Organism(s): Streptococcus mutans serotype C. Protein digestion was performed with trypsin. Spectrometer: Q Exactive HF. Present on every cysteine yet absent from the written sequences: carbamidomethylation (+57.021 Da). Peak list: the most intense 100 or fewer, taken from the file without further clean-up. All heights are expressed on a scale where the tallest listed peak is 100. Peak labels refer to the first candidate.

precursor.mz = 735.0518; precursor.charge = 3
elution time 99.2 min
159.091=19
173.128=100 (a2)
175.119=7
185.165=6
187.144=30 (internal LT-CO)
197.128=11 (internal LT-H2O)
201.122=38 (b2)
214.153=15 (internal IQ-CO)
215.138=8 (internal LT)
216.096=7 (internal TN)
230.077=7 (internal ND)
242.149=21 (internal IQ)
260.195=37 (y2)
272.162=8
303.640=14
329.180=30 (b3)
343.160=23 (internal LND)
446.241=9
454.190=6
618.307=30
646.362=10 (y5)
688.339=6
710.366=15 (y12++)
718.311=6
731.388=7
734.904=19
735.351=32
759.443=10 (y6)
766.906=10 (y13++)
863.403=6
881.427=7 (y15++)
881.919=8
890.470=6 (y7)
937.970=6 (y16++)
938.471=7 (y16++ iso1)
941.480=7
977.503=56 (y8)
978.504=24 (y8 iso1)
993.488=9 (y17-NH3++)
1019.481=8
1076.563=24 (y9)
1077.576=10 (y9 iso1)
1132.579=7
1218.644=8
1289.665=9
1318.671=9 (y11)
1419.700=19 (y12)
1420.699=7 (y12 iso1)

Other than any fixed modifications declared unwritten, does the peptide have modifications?
No modifications to list.

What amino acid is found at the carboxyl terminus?
Residue: lysine (K).

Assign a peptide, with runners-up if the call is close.
SIQLNDLTNQVSMIRDDLK 99%